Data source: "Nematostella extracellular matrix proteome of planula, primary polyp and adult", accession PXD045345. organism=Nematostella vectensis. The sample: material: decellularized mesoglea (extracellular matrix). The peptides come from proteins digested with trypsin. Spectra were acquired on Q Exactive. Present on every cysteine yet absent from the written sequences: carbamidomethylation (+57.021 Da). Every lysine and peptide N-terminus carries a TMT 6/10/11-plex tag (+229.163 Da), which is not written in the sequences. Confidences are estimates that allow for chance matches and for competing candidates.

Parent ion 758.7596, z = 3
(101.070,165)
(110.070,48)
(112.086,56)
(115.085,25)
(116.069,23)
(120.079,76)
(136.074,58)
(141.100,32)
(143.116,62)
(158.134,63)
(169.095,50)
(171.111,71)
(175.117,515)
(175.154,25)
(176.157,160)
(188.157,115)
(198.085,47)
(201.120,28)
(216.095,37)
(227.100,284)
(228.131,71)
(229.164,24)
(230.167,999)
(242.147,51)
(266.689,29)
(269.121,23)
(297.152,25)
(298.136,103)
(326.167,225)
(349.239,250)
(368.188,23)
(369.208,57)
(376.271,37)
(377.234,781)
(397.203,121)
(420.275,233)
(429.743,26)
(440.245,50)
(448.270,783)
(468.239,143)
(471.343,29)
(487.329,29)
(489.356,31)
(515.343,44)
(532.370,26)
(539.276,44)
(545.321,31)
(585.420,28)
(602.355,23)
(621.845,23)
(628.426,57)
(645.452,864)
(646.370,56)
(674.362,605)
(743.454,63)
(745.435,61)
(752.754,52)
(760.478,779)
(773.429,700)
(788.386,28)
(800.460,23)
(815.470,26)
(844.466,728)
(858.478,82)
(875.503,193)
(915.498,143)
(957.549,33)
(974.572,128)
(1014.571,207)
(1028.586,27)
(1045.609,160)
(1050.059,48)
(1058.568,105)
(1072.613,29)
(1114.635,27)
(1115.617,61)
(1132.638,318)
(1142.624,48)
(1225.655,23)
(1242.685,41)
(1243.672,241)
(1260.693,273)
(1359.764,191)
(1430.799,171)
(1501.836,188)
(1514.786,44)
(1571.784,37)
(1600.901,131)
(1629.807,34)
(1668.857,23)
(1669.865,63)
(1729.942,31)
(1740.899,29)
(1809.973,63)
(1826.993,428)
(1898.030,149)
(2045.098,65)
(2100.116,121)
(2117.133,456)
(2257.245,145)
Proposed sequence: FAPEVAAVQSAVDDLKR
ID confidence: firm, 99%
Modified residues: only the fixed ones | Molecular formula: C96[13C]8H170N24[15N]2O30 | Calculated monoisotopic mass: 2273.2785 Da | Share of listed intensity explained: 85% | Cleavages seen: 16 of 16 | Protein: 5'-nucleotidase (NEMVEDRAFT_v1g184899, A7S2K3) | Location: 197-213 | Species: Nematostella vectensis | Precursor neutral mass: 2273.257 Da | Order taken from the database: none
Annotated peaks:
- tag ion, 230.17
- y3, 645.45
- b2, 448.27
- b1, 377.23
- y4, 760.48
- b6, 844.47
- b5, 773.43
- b4, 674.36
- y1, 175.12
- y15, 1826.99
- y8, 1132.64
- PE internal, 227.10
- y9, 1260.69
- a1, 349.24
- y9-NH3, 1243.67
- a2, 420.28
- PEV internal, 326.17
- b8, 1014.57
- y5, 875.50
- y10, 1359.76
- y12, 1501.84
- y11, 1430.80
- imm Q, 101.07
- y7, 1045.61
- y16, 1898.03
- b7, 915.50
- PEVAA internal, 468.24
- y13, 1600.90
- y6, 974.57
- APEV internal, 397.20
- APE internal, 298.14
- y5-NH3, 858.48
- imm F, 120.08
- VA internal, 171.11
- VQ internal, 228.13
- y4-NH3, 743.45
- y15-NH3, 1809.97
- VA-CO internal, 143.12
- a5, 745.44
- y8-NH3, 1115.62
- y3-NH3, 628.43
- a4, 646.37
- imm R-NH3, 112.09
- precursor-H2O³⁺, 752.75
- VAA internal, 242.15
- AP internal, 169.10
- b9, 1142.62
- QS-H2O internal, 198.09
- y2-NH3, 515.34
- b13, 1514.79
- y9-H2O, 1242.69
- QS internal, 216.10
- b14, 1629.81
- y6-NH3, 957.55
- AP-CO internal, 141.10
- b3, 545.32
- y14, 1729.94
- y2²⁺, 266.69
- LK internal, 471.34
- y8-H2O, 1114.64
- y7-NH3, 1028.59
- y2, 532.37
- y5-NH3²⁺, 429.74
- y9-H2O²⁺, 621.85